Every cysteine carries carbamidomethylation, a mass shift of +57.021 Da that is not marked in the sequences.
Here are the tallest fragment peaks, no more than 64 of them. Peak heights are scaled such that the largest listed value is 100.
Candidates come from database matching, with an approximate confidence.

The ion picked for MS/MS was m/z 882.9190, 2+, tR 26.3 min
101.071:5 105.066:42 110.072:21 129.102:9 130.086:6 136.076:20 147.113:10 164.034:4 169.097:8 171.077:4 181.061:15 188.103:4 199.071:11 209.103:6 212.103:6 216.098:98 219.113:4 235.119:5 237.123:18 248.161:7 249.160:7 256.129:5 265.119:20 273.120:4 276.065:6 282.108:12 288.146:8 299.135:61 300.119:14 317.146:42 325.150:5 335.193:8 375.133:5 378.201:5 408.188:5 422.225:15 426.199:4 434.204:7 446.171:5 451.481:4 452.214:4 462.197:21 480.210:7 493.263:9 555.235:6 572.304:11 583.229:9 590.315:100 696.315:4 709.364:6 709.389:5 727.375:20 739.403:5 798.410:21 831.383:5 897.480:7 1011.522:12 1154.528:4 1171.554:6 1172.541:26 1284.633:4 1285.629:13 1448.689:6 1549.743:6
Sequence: SQTYICN[Deamidated]VAHPASSTK
Est. probability: 55%
Runners-up: nothing close
Fragment matches:
147.11 y1
248.16 y2
335.19 y3
422.23 y4
493.26 y5
590.32 y6
727.38 y7
798.41 y8
897.48 y9
1172.54 y11
1285.63 y12
1448.69 y13
1549.74 y14
216.10 b2
317.15 b3
480.21 b4
129.10 y1-18
130.09 y1-17
572.30 y6-18
709.36 y7-18
1154.53 y11-18
199.07 b2-17
299.14 b3-18
300.12 b3-17
462.20 b4-18
188.10 a2
452.21 a4
169.10 internal PA
209.10 internal AH
235.12 internal HP
237.12 internal TY-28
256.13 internal PAS
265.12 internal TY
276.07 internal CN[Deamidated]
375.13 internal CN[Deamidated]V
378.20 internal TYI
446.17 internal CN[Deamidated]VA
101.07 Imm-Q
110.07 Imm-H
136.08 Imm-Y

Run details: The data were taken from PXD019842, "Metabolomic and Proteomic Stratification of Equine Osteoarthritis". Organism of origin: Equus caballus. Experimental condition: material: synovial fluid; extract: native (no depletion). Digestion protease: trypsin. Tandem mass spectra were obtained on Q Exactive.